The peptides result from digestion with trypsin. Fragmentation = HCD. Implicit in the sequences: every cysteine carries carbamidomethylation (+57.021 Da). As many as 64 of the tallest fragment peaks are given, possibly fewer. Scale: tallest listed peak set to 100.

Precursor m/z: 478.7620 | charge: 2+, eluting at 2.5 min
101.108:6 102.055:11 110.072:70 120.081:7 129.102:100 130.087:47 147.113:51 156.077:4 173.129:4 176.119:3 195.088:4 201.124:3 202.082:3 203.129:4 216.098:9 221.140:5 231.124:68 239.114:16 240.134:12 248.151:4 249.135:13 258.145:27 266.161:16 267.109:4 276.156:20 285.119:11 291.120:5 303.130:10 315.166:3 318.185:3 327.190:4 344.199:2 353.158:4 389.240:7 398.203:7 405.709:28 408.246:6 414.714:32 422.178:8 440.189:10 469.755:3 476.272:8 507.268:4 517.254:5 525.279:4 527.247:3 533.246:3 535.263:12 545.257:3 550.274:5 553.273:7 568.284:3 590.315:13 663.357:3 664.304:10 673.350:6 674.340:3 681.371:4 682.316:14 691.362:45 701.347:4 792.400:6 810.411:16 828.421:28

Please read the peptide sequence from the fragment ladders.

Neutral precursor mass: 955.509 Da, from m/z 478.7620 at charge 2+.

y ions, from the C-terminus, starting at water plus a proton (19.018):
y1 147.113: +128.095 = K
y2 276.156: +129.043 = E
y3 389.240: +113.084 = L/I
y4 476.272: +87.032 = S
y5 590.315: +114.043 = N
y6 691.362: +101.047 = T
y7 828.421: +137.059 = H
Gap from the last y ion to MH+: 128.10 = K

b series, N-terminal residue first, counted from a proton (1.007):
b2 266.161: +265.154 = a gap that could be H + K
b(n) 568.284: +302.123 = residues not identified by this step
b(n) 681.371: +113.087 = L/I
b(n) 810.411: +129.040 = E
MH+ minus water minus the last b ion: 128.10 = K

The peptide comes out as KHTNSLEK, calculated mass 955.509 Da. The ladders do not distinguish L from I.

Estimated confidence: 0.99
Matched peaks: y1 at 147.11, y2 at 276.16, y3 at 389.24, y4 at 476.27, y5 at 590.32, y6 at 691.36, y7 at 828.42, y7++ at 414.71, b2 at 266.16, b5 at 568.28, b6 at 681.37, b7 at 810.41, b7++ at 405.71, y1-H2O at 129.10, y1-NH3 at 130.09, y2-H2O at 258.15, y6-H2O at 673.35, y6-NH3 at 674.34, b2-H2O at 248.15, b2-NH3 at 249.14, b5-H2O at 550.27, b6-H2O at 663.36, b7-H2O at 792.40, a1 at 101.11, precursor-H2O++ at 469.76, internal-SL-CO at 173.13, internal-SL at 201.12, internal-NS at 202.08, internal-TN at 216.10, internal-HT at 239.11, internal-TNS-H2O at 285.12, internal-TNS at 303.13, internal-NSL at 315.17, internal-HTN at 353.16, internal-HTNS at 440.19, imm(E) at 102.06, imm(H) at 110.07